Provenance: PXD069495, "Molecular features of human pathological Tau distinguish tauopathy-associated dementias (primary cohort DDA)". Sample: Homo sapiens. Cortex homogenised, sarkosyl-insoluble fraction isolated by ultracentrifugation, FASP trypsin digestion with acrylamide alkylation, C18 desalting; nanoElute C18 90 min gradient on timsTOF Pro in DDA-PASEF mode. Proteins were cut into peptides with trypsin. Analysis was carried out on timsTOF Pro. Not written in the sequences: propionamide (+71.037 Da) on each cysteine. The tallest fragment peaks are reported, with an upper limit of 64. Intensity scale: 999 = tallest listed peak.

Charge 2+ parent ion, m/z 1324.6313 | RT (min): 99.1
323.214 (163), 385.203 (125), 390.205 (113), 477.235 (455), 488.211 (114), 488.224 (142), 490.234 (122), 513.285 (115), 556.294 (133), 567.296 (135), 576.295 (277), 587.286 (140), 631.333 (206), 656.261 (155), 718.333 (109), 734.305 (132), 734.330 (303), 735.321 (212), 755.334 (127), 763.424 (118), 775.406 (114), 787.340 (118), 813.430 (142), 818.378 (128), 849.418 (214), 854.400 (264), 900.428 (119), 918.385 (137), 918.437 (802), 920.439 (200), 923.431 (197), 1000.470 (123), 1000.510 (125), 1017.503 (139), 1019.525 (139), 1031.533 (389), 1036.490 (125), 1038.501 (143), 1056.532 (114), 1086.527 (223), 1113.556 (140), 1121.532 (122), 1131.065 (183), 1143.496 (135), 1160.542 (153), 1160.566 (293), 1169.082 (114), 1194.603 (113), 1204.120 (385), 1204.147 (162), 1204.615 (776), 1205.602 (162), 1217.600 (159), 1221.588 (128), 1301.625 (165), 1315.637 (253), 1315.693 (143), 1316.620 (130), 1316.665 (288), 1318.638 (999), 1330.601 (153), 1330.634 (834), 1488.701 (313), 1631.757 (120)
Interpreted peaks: {"y4": 390.205, "y5": 477.235, "b5": 488.224, "y6": 576.295, "b6": 587.286, "b7": 734.330, "b8-H2O": 787.340, "y8": 849.418, "b9-H2O": 900.428, "b9": 918.437, "y9": 920.439, "y10-NH3": 1000.470, "y10": 1017.503, "b10": 1031.533, "b11": 1160.566, "b12": 1217.600, "precursor-H2O 2+": 1315.637, "b13": 1318.638, "y13": 1330.634, "y15": 1488.701, "b16": 1631.757}
Peptide matches:
  MGVEAVM(+15.99)ALLEGTPDTPACVVSLSGN (prob. 0.98)
Chemical formula: C111H186N28O40S3
Explained intensity: 47%
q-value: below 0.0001
Protein: ATP-dependent 6-phosphofructokinase, muscle type (PFKM, P08237)
Protein positions: 316-341
Neutral mass: 2647.248 Da
Cleavage: one end was not made by the enzyme